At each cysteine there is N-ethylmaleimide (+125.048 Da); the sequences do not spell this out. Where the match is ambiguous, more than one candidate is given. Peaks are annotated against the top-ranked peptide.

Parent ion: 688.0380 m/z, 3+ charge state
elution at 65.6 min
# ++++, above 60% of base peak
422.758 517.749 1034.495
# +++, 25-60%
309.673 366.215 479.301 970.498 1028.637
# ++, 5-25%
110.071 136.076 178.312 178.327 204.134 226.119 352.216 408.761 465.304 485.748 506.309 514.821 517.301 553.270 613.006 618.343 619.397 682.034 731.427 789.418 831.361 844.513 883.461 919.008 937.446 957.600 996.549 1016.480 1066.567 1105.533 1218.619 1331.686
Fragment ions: {"y2": 204.13, "y5": 517.30, "y9": 937.45, "y10": 1034.50, "y10 2+": 517.75, "y11": 1105.53, "y11 2+": 553.27, "y12": 1218.62, "y13": 1331.69, "y18 2+": 919.01, "y18 3+": 613.01, "b2": 226.12, "b6": 618.34, "b6 2+": 309.67, "b7": 731.43, "b7 2+": 366.22, "b8": 844.51, "b8 2+": 422.76, "b9": 957.60, "b9 2+": 479.30, "b10": 1028.64, "b10 2+": 514.82, "y10-CH4SO": 970.50, "y10-H2O": 1016.48, "y10-CH4SO 2+": 485.75, "b10-NH3 2+": 506.31, "precursor-H2O 3+": 682.03, "H immonium": 110.07}
Best candidate: PQLAAHLLLAPGM(ox)SEALEGK
Chance of being right: 90%
Other candidates: none in contention
PTMs: oxidation on M13 | Theoretical neutral mass: 2061.0929 Da | Matched intensity: 88% | Backbone bonds with an ion: 9 of 19 | Order not fixed by the main ion series: P1-Q2, L3-H6, G12-E15, A16-E18, G19-K20

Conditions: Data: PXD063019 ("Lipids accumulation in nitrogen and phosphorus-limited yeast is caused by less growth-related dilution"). Species in the dataset: Yarrowia lipolytica and Rhodotorula toruloides. Experimental condition: strain: IFO0880; material: cells; method: label-free data-dependent acquisition, Orbitrap Fusion Lumos. The proteins underwent trypsin digestion. Fragmentation type: HCD.